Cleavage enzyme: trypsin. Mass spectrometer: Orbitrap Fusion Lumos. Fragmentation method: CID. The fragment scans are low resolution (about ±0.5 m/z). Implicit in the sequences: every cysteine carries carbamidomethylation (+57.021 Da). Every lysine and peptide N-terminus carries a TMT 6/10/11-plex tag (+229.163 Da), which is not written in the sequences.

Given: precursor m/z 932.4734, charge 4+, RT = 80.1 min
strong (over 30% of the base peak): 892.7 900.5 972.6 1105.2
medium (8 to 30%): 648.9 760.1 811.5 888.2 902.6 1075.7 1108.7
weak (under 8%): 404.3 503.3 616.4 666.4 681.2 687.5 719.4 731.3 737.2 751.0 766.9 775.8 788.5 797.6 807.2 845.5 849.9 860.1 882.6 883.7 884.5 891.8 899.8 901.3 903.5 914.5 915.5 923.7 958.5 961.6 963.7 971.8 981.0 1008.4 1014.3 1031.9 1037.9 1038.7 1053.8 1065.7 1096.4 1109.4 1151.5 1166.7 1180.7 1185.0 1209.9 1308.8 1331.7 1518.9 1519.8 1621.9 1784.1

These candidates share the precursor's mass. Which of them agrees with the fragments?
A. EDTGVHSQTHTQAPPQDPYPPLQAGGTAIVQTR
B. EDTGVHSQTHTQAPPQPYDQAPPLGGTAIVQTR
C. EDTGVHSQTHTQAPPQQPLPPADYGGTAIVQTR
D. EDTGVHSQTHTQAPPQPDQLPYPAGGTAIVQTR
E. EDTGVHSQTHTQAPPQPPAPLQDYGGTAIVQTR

(E)

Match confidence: 0.99
Fragment annotation: 404.3 (y3), 503.3 (y4), 616.4 (y5), 648.9 (b16(3+)), 687.5 (y6), 760.1 (y14(2+)), 788.5 (y7), 811.5 (b13(2+)), 845.5 (y8), 883.7 (y17-H2O(2+)), 888.2 (b23(3+)), 892.7 (y17(2+)), 902.6 (y9), 903.5 (y9 13C), 963.7 (b16-H2O(2+)), 972.6 (b16(2+)), 1053.8 (y20(2+)), 1065.7 (y10), 1075.7 (b29(3+)), 1105.2 (b19(2+)), 1108.7 (b30(3+)), 1180.7 (y11), 1308.8 (y12), 1518.9 (y14), 1519.8 (y14 13C), 1621.9 (b13), 1784.1 (y17)